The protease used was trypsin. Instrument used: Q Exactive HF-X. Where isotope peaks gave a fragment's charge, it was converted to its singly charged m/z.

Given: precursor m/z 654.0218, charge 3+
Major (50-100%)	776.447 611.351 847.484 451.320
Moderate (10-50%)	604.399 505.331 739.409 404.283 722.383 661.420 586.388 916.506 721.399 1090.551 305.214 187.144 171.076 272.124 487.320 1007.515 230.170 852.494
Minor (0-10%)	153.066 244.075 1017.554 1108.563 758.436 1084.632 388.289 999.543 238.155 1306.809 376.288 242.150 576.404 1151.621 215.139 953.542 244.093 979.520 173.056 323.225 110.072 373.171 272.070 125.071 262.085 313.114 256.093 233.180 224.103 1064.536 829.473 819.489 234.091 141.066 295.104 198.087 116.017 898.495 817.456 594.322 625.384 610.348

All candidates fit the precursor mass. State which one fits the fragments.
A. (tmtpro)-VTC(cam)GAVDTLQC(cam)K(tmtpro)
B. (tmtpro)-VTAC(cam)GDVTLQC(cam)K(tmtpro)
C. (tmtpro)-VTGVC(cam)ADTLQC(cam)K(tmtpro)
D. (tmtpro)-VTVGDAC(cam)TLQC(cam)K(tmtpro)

D, i.e. (tmtpro)-VTVGDAC(cam)TLQC(cam)K(tmtpro).

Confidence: almost certain
Fragment annotation: 173.06 GD internal, 187.14 TL-CO internal, 215.14 TL internal, 234.09 C(cam)T-CO internal, 242.15 LQ internal, 244.08 C(cam)T-H2O internal, 244.09 GDA internal, 262.09 C(cam)T internal, 272.12 VGD internal, 305.21 cleaved tag, 373.17 TVGD internal, 376.29 a(1), 404.28 b(1), 451.32 y(1), 487.32 b(2)-H2O, 505.33 b(2), 576.40 a(3), 586.39 b(3)-H2O, 594.32 y(2)-NH3, 604.40 b(3), 611.35 y(2), 661.42 b(4), 721.40 y(3)-H2O, 722.38 y(3)-NH3, 739.41 y(3), 758.44 b(5)-H2O, 776.45 b(5), 819.49 a(6), 829.47 b(6)-H2O, 847.48 b(6), 852.49 y(4), 953.54 y(5), 979.52 a(7), 1007.52 b(7), 1090.55 b(8)-H2O, 1108.56 b(8)